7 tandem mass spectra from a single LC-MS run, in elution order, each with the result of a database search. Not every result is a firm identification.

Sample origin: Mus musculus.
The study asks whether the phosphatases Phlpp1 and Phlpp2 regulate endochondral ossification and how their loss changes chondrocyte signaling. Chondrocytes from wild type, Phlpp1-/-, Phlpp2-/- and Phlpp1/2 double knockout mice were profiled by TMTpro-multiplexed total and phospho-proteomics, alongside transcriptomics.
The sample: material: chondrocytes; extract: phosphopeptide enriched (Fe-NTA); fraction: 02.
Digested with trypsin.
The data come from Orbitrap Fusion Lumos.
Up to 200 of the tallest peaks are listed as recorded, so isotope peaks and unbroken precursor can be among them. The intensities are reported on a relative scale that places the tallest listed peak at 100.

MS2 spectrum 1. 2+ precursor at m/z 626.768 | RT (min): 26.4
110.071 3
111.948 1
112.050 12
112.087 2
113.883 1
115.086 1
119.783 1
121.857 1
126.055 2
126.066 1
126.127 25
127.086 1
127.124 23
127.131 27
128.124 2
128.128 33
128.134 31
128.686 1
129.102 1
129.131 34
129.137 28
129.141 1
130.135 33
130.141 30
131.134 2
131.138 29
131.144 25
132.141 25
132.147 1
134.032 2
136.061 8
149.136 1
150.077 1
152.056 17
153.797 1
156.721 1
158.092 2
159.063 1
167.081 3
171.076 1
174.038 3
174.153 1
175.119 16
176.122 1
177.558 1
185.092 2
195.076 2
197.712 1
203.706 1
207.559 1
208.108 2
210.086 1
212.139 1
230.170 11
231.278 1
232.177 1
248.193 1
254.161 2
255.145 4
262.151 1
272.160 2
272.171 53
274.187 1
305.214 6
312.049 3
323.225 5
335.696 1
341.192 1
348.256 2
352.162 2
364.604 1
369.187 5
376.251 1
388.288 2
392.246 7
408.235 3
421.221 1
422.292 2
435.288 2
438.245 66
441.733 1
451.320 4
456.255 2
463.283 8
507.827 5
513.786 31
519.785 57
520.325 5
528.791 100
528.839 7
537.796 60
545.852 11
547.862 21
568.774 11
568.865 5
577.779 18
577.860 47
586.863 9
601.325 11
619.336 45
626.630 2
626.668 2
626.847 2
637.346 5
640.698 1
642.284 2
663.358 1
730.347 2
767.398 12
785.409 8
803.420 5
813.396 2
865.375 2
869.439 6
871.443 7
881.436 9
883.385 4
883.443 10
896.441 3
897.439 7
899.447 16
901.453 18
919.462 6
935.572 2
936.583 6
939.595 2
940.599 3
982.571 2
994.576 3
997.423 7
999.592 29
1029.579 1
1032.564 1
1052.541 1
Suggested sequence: [+304.2071]-SASS[+79.9663]PS[+79.9663]PR
Est. probability: 0.90
Could also be: [+304.2071]-SAS[+79.9663]SPS[+79.9663]PR (0.05)
Modified residues: a TMTpro tag on the N-terminus, phosphorylation on S4 and phosphorylation on S6
Ions assigned, taking the likeliest candidate: 175.119 -> y1, 272.171 -> y2, 392.246 -> b1, 463.283 -> b2, 158.092 -> y1-NH3, 254.161 -> y2-H2O, 255.145 -> y2-NH3, 341.192 -> y3-H3PO4, 438.245 -> y4-H3PO4, 619.336 -> b4-H3PO4, 883.385 -> b6-H3PO4, 435.288 -> a2, 577.779 -> parent-H3PO4^2+, 112.087 -> immonium R-NH3, 305.214 -> whole tag, 126.127 -> reporter, 127.124 -> reporter, 127.131 -> reporter, 128.124 -> reporter, 128.128 -> reporter, 128.134 -> reporter, 129.131 -> reporter, 129.137 -> reporter, 129.141 -> reporter, 130.135 -> reporter, 130.141 -> reporter, 131.134 -> reporter, 131.138 -> reporter, 131.144 -> reporter, 132.141 -> reporter, 132.147 -> reporter, 176.122 -> y1 iso1

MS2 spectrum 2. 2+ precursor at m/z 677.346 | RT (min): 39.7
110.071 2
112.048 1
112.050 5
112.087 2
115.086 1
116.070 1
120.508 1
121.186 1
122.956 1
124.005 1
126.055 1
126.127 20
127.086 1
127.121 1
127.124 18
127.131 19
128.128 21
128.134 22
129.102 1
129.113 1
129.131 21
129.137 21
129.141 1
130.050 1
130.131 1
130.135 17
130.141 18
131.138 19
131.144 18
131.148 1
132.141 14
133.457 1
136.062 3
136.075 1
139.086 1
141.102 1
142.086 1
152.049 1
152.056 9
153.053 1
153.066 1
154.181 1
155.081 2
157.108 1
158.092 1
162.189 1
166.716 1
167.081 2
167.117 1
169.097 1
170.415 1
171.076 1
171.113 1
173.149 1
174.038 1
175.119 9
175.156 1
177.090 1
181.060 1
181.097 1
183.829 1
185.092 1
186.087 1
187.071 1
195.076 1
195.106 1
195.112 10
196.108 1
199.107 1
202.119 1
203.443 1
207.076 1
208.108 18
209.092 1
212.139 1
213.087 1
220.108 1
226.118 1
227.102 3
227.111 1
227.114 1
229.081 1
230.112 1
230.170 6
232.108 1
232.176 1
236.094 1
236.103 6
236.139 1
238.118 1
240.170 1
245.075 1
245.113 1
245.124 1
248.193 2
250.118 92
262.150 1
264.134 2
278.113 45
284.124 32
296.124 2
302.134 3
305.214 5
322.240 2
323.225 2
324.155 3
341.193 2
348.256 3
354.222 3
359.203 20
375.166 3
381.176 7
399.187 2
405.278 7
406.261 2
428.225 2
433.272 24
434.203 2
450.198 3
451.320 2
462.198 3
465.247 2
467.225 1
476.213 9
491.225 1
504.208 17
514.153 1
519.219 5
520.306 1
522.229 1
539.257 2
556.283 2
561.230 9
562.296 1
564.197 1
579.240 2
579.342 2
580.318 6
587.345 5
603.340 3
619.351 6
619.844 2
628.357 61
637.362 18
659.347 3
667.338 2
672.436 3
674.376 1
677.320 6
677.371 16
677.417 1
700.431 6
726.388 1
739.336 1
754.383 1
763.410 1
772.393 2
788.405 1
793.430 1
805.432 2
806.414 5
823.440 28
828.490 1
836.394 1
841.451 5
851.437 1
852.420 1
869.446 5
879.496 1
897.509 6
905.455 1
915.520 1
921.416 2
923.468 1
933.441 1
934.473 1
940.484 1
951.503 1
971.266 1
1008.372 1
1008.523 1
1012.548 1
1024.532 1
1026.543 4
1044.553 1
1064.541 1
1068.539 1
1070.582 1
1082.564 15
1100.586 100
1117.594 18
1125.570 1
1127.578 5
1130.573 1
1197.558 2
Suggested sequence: [+304.2071]-QPGIQS[+79.9663]PSR
Est. probability: 0.99
Could also be: nothing close
Modified residues: a TMTpro tag on the N-terminus and phosphorylation on S6
Ions assigned: 175.119 -> y1, 262.150 -> y2, 359.203 -> y3, 921.416 -> y8, 433.272 -> b1, 587.345 -> b3, 700.431 -> b4, 828.490 -> b5, 157.108 -> y1-H2O, 158.092 -> y1-NH3, 245.124 -> y2-NH3, 341.193 -> y3-H2O, 428.225 -> y4-H3PO4, 556.283 -> y5-H3PO4, 375.166 -> y6-H2O^2+, 726.388 -> y7-H3PO4, 823.440 -> y8-H3PO4, 897.509 -> b6-H3PO4, 405.278 -> a1, 672.436 -> a4, 628.357 -> parent-H3PO4^2+, 112.087 -> immonium R-NH3, 129.113 -> immonium R, 305.214 -> whole tag, 126.127 -> reporter, 127.121 -> reporter, 127.124 -> reporter, 127.131 -> reporter, 128.128 -> reporter, 128.134 -> reporter, 129.131 -> reporter, 129.137 -> reporter, 129.141 -> reporter, 130.131 -> reporter, 130.135 -> reporter, 130.141 -> reporter, 131.138 -> reporter, 131.144 -> reporter, 131.148 -> reporter, 132.141 -> reporter

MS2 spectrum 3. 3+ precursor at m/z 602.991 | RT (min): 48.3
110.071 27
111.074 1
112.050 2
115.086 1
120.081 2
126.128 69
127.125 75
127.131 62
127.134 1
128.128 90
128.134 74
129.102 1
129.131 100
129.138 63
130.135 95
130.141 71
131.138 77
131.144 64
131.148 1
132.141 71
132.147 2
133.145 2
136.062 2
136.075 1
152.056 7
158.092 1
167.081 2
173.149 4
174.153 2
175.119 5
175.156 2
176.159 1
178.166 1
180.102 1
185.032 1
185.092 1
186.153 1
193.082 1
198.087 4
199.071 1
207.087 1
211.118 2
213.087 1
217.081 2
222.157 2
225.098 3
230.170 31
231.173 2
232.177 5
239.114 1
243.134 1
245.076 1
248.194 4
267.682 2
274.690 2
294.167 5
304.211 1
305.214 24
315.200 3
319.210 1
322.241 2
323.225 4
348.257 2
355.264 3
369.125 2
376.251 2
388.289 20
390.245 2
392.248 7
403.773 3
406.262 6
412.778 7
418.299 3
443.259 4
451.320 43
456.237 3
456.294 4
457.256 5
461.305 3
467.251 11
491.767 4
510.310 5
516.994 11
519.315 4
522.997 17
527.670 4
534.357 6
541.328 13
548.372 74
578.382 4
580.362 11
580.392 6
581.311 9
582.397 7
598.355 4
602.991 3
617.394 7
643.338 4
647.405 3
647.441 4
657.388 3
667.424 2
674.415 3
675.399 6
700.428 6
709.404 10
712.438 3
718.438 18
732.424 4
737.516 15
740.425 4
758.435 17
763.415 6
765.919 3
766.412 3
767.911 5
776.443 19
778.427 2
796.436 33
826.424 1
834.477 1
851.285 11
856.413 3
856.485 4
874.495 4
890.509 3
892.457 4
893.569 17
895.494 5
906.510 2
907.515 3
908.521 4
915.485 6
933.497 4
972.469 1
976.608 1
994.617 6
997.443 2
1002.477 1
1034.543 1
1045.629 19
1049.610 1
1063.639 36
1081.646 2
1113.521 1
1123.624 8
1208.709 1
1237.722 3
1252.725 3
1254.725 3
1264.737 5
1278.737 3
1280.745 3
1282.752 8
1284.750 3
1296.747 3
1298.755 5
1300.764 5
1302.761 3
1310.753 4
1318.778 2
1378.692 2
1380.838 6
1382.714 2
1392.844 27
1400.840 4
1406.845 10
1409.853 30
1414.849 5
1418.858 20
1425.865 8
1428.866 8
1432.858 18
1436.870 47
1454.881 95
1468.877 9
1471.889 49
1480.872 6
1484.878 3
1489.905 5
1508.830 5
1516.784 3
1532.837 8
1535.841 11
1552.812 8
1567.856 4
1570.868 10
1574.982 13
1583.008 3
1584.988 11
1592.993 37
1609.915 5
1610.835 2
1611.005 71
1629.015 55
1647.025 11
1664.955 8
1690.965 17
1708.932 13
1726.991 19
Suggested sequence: [+304.2071]-K[+304.2071]SS[+79.9663]TS[+79.9663]PK[+304.2071]
Est. probability: 0.75
Could also be: [+304.2071]-K[+304.2071]SST[+79.9663]S[+79.9663]PK[+304.2071] (0.15)
Ions assigned, taking the likeliest candidate: 451.320 -> y1, 548.372 -> y2, 274.690 -> y2^2+, 737.516 -> b1, 412.778 -> b2^2+, 617.394 -> y3-H3PO4, 718.438 -> y4-H3PO4, 972.469 -> y6-H3PO4, 403.773 -> b2-H2O^2+, 893.569 -> b3-H3PO4, 994.617 -> b4-H3PO4, 581.311 -> b5-H3PO4^2+, 602.991 -> parent^3+, 305.214 -> whole tag, 126.128 -> reporter, 127.125 -> reporter, 127.131 -> reporter, 127.134 -> reporter, 128.128 -> reporter, 128.134 -> reporter, 129.131 -> reporter, 129.138 -> reporter, 130.135 -> reporter, 130.141 -> reporter, 131.138 -> reporter, 131.144 -> reporter, 131.148 -> reporter, 132.141 -> reporter, 132.147 -> reporter, 133.145 -> reporter

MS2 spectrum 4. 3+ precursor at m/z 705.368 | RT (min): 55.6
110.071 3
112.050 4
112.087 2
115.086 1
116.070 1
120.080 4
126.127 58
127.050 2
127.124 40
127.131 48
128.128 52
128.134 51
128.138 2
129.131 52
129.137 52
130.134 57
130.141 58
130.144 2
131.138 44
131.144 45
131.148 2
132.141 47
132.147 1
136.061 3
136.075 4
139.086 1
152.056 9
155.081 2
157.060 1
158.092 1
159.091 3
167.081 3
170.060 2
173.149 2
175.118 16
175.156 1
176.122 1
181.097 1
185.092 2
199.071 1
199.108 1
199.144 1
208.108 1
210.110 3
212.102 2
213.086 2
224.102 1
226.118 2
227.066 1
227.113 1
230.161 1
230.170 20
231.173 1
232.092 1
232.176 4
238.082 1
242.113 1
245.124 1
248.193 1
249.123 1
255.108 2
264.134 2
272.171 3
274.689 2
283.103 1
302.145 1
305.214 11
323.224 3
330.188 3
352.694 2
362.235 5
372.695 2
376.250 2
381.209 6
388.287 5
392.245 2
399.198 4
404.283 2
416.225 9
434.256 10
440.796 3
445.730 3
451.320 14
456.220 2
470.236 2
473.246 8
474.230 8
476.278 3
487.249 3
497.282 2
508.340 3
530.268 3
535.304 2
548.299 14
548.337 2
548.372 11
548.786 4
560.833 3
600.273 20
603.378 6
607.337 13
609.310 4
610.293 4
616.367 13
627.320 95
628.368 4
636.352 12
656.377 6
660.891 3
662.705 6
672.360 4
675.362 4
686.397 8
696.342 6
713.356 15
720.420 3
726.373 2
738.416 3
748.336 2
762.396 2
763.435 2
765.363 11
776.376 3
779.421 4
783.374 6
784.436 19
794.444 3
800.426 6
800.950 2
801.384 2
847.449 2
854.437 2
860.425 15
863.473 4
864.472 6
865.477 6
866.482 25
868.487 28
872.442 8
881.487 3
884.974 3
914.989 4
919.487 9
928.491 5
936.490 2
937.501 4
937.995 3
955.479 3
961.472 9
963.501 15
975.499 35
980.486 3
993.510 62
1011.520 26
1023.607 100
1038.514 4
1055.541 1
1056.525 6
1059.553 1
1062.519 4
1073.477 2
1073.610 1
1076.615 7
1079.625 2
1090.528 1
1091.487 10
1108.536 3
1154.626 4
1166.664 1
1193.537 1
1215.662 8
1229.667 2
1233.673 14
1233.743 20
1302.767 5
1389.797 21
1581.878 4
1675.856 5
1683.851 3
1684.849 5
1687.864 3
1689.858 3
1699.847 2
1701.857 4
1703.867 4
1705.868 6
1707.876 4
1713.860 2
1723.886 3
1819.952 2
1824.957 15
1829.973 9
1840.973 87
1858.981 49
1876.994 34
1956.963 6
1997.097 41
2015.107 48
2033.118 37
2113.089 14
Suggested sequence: [+304.2071]-GNK[+304.2071]DPLSS[+79.9663]PGGPGSR
Est. probability: 0.90
Could also be: [+304.2071]-GNK[+304.2071]DPLS[+79.9663]SPGGPGSR (0.05)
Modified residues: a TMTpro tag on the N-terminus, a TMTpro tag on K3 and phosphorylation on S8
Ions assigned, taking the likeliest candidate: 175.118 -> y1, 416.225 -> y4, 473.246 -> y5, 530.268 -> y6, 627.320 -> y7, 1091.487 -> y11, 362.235 -> b1, 476.278 -> b2, 1023.607 -> b4, 560.833 -> b5^2+, 1233.743 -> b6, 660.891 -> b7^2+, 158.092 -> y1-NH3, 245.124 -> y2-NH3, 302.145 -> y3-NH3, 399.198 -> y4-NH3, 456.220 -> y5-NH3, 609.310 -> y7-H2O, 610.293 -> y7-NH3, 696.342 -> y8-H3PO4, 783.374 -> y9-H3PO4, 993.510 -> y11-H3PO4, 1073.477 -> y11-H2O, 1108.536 -> y12-H3PO4, 1302.767 -> b7-H2O, 1389.797 -> b8-H3PO4, 800.950 -> b11-H3PO4^2+, 212.102 -> int PGG, 224.102 -> int PGS-H2O, 242.113 -> int PGS, 112.087 -> immonium R-NH3, 305.214 -> whole tag, 126.127 -> reporter, 127.124 -> reporter, 127.131 -> reporter, 128.128 -> reporter, 128.134 -> reporter, 128.138 -> reporter, 129.131 -> reporter, 129.137 -> reporter, 130.134 -> reporter, 130.141 -> reporter, 130.144 -> reporter, 131.138 -> reporter, 131.144 -> reporter, 131.148 -> reporter, 132.141 -> reporter, 132.147 -> reporter, 176.122 -> y1 iso1

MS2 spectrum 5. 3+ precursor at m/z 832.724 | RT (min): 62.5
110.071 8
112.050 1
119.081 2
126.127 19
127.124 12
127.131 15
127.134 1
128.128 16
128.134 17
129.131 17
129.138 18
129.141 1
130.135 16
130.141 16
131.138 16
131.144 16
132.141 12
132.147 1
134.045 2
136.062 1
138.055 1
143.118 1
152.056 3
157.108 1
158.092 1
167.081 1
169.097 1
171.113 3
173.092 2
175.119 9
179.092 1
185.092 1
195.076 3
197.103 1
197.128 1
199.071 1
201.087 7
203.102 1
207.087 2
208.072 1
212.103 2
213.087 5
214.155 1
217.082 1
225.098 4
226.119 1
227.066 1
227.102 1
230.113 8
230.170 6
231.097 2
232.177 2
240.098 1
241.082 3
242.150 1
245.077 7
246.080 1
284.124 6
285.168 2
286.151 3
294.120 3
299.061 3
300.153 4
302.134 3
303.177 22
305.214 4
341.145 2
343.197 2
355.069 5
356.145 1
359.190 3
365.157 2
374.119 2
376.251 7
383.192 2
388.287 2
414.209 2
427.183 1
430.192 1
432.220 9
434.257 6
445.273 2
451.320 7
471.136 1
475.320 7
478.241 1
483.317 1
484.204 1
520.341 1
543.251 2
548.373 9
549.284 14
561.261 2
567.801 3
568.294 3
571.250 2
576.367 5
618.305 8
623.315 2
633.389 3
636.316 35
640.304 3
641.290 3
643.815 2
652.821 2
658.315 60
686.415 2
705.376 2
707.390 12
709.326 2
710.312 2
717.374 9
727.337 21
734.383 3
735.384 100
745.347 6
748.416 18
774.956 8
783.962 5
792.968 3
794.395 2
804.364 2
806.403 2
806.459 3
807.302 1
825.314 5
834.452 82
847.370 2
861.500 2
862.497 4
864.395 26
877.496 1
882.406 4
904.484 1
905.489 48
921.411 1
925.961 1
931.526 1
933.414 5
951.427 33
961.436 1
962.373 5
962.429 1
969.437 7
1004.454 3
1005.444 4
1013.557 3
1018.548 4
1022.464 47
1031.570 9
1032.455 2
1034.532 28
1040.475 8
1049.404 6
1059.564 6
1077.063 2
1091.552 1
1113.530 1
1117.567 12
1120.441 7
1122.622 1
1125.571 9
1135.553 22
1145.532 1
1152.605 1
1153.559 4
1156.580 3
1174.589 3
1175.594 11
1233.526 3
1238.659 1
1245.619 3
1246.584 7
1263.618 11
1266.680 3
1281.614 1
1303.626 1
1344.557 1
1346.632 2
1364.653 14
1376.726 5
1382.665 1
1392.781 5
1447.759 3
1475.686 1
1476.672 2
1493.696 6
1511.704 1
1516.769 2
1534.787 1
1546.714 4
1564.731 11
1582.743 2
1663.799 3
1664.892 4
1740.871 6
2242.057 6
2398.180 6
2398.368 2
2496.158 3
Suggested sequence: [+304.2071]-EDSVVAETQLASHS[+79.9663]PEEQR
Est. probability: 0.99
Could also be: nothing close
Modified residues: a TMTpro tag on the N-terminus and phosphorylation on S14
Ions assigned: 175.119 -> y1, 303.177 -> y2, 432.220 -> y3, 561.261 -> y4, 658.315 -> y5, 825.314 -> y6, 962.373 -> y7, 1049.404 -> y8, 1120.441 -> y9, 1233.526 -> y10, 434.257 -> b1, 549.284 -> b2, 636.316 -> b3, 735.384 -> b4, 834.452 -> b5, 905.489 -> b6, 1034.532 -> b7, 1376.726 -> b10, 1447.759 -> b11, 1534.787 -> b12, 157.108 -> y1-H2O, 158.092 -> y1-NH3, 285.168 -> y2-H2O, 286.151 -> y2-NH3, 414.209 -> y3-H2O, 543.251 -> y4-H2O, 640.304 -> y5-H2O, 641.290 -> y5-NH3, 727.337 -> y6-H3PO4, 807.302 -> y6-H2O, 864.395 -> y7-H3PO4, 951.427 -> y8-H3PO4, 1022.464 -> y9-H3PO4, 1135.553 -> y10-H3PO4, 1344.557 -> y11-NH3, 1364.653 -> y12-H3PO4, 1493.696 -> y13-H3PO4, 1564.731 -> y14-H3PO4, 1663.799 -> y15-H3PO4, 618.305 -> b3-H2O, 717.374 -> b4-H2O, 1117.567 -> b8-H2O, 1245.619 -> b9-H2O, 1516.769 -> b12-H2O, 1740.871 -> b14-H3PO4, 707.390 -> a4, 806.459 -> a5, 877.496 -> a6, 2496.158 -> parent, 143.118 -> int VA-CO, 171.113 -> int VA, 173.092 -> int AE-CO, 197.103 -> int SH-CO, 201.087 -> int AE, 203.102 -> int ET-CO, 207.087 -> int SH-H2O, 212.103 -> int TQ-H2O, 213.087 -> int ET-H2O, 214.155 -> int QL-CO, 225.098 -> int SH, 227.102 -> int PE, 230.113 -> int TQ, 231.097 -> int ET, 242.150 -> int QL, 284.124 -> int DSV-H2O, 300.153 -> int VAE, 302.134 -> int DSV, 343.197 -> int TQL, 356.145 -> int PEE, 430.192 -> int AETQ, 484.204 -> int PEEQ, 110.071 -> immonium H, 305.214 -> whole tag, 126.127 -> reporter, 127.124 -> reporter, 127.131 -> reporter, 127.134 -> reporter, 128.128 -> reporter, 128.134 -> reporter, 129.131 -> reporter, 129.138 -> reporter, 129.141 -> reporter, 130.135 -> reporter, 130.141 -> reporter, 131.138 -> reporter, 131.144 -> reporter, 132.141 -> reporter, 132.147 -> reporter

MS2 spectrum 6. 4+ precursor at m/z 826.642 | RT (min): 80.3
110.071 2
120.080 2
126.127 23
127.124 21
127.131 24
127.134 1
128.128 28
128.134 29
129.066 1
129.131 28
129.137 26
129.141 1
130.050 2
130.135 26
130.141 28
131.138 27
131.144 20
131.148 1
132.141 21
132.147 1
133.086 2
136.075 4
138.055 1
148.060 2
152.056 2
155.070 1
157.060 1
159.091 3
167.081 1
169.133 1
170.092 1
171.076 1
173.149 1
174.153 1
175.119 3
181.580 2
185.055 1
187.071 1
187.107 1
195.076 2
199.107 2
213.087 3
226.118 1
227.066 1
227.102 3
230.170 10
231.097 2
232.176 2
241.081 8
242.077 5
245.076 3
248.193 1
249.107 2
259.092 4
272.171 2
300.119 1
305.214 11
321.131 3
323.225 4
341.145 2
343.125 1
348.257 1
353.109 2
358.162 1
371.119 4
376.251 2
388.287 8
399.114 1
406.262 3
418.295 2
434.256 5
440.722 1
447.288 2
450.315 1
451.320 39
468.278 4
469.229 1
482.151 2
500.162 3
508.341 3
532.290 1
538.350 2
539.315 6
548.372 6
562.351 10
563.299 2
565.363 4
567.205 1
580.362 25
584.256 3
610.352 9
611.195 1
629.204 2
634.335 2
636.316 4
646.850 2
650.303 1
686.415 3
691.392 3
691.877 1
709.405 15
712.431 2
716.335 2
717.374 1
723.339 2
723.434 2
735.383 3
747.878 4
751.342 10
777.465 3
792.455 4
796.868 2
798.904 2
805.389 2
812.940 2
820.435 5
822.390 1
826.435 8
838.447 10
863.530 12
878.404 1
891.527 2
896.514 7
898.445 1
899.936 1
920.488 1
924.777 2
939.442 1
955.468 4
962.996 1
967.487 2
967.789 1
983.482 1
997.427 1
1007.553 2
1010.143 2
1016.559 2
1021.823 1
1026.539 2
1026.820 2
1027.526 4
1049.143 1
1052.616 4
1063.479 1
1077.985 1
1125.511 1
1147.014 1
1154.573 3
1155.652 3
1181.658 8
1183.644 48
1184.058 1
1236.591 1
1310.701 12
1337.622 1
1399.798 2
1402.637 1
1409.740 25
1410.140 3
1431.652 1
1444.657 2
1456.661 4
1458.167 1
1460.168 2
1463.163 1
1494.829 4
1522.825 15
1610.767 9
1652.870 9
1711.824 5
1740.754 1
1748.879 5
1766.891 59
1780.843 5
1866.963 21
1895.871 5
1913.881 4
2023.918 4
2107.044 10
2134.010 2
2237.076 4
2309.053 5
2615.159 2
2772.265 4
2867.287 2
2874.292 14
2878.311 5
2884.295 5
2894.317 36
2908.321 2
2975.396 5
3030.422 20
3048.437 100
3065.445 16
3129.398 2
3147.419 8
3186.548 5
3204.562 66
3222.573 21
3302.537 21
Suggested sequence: [+304.2071]-EEATYGVWAERDS[+79.9663]DEERPSFGGK[+304.2071]
Est. probability: 0.90
Could also be: nothing close
Modified residues: a TMTpro tag on the N-terminus, phosphorylation on S13 and a TMTpro tag on K23
Ions assigned: 451.320 -> y1, 508.341 -> y2, 565.363 -> y3, 712.431 -> y4, 896.514 -> y6, 1052.616 -> y7, 1181.658 -> y8, 1310.701 -> y9, 796.868 -> y11^2+, 1125.511 -> y16^2+, 434.256 -> b1, 563.299 -> b2, 634.335 -> b3, 735.383 -> b4, 898.445 -> b5, 955.468 -> b6, 798.904 -> b11^2+, 1711.824 -> b12, 997.427 -> b14^2+, 646.850 -> y9-H2O^2+, 747.878 -> y11-H3PO4^2+, 805.389 -> y12-H3PO4^2+, 983.482 -> y15-H3PO4^2+, 1154.573 -> y18-H3PO4^2+, 717.374 -> b4-H2O, 1780.843 -> b13-H3PO4, 1895.871 -> b14-H3PO4, 406.262 -> a1, 822.390 -> parent-NH3^4+, 120.080 -> immonium F, 136.075 -> immonium Y, 159.091 -> immonium W, 305.214 -> whole tag, 126.127 -> reporter, 127.124 -> reporter, 127.131 -> reporter, 127.134 -> reporter, 128.128 -> reporter, 128.134 -> reporter, 129.131 -> reporter, 129.137 -> reporter, 129.141 -> reporter, 130.135 -> reporter, 130.141 -> reporter, 131.138 -> reporter, 131.144 -> reporter, 131.148 -> reporter, 132.141 -> reporter, 132.147 -> reporter

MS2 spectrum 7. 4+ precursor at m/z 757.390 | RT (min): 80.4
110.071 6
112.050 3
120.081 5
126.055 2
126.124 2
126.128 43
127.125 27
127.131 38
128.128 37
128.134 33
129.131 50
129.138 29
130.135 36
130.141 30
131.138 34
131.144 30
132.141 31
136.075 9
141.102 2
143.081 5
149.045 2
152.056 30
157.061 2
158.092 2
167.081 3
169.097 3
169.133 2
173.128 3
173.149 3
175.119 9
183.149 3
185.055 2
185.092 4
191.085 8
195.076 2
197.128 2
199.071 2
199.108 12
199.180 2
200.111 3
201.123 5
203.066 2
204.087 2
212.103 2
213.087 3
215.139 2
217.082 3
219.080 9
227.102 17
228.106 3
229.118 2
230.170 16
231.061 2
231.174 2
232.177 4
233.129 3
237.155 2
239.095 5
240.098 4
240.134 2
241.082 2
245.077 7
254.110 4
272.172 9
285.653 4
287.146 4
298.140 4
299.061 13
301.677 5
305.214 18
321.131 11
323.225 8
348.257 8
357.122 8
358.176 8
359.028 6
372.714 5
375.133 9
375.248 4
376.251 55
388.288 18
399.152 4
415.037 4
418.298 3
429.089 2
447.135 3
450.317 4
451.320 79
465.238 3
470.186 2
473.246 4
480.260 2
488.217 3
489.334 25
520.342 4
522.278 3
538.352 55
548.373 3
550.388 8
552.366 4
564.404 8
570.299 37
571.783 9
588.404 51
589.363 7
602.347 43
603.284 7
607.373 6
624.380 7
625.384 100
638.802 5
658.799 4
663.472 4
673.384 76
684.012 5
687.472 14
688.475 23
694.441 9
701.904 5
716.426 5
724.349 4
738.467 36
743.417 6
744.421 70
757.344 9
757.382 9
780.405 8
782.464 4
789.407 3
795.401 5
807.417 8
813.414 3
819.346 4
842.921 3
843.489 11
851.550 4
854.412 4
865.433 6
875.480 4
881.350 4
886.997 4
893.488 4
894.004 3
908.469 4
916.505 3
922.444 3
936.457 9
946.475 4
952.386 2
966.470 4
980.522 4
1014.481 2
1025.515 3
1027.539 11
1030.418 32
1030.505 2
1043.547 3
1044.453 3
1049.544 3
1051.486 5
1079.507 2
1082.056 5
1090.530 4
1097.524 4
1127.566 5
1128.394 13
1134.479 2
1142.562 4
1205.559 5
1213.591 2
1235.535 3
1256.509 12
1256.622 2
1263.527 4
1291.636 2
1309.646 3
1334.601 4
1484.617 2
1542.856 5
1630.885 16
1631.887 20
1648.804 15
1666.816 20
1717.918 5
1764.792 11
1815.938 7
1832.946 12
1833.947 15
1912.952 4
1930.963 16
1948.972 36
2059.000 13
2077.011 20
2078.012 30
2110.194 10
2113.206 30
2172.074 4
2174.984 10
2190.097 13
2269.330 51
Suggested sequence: [+304.2071]-APEAAVS[+79.9663]DDGK[+304.2071]SDDELLSSK[+304.2071]
Est. probability: 0.98
Could also be: nothing close
Modified residues: a TMTpro tag on the N-terminus, phosphorylation on S7, a TMTpro tag on K11 and a TMTpro tag on K20
Ions assigned: 451.320 -> y1, 538.352 -> y2, 625.384 -> y3, 738.467 -> y4, 851.550 -> y5, 894.004 -> y11^2+, 376.251 -> b1, 602.347 -> b3, 673.384 -> b4, 744.421 -> b5, 843.489 -> b6, 865.433 -> b11^2+, 966.470 -> b13^2+, 520.342 -> y2-H2O, 607.373 -> y3-H2O, 1043.547 -> y14-H3PO4^2+, 1027.539 -> b8-H3PO4, 1142.562 -> b9-H3PO4, 1631.887 -> b11-H3PO4, 1833.947 -> b13-H3PO4, 1948.972 -> b14-H3PO4, 2078.012 -> b15-H3PO4, 348.257 -> a1, 716.426 -> a5, 143.081 -> int AA, 173.128 -> int LS-CO, 185.055 -> int SD-H2O, 199.108 -> int PE-CO, 201.123 -> int LS, 203.066 -> int SD, 217.082 -> int DE-CO, 227.102 -> int PE, 231.061 -> int DD, 245.077 -> int DE, 298.140 -> int PEA, 447.135 -> int SDDE, 305.214 -> whole tag, 126.124 -> reporter, 126.128 -> reporter, 127.125 -> reporter, 127.131 -> reporter, 128.128 -> reporter, 128.134 -> reporter, 129.131 -> reporter, 129.138 -> reporter, 130.135 -> reporter, 130.141 -> reporter, 131.138 -> reporter, 131.144 -> reporter, 132.141 -> reporter, 200.111 -> int PE-CO iso1, 228.106 -> int PE iso1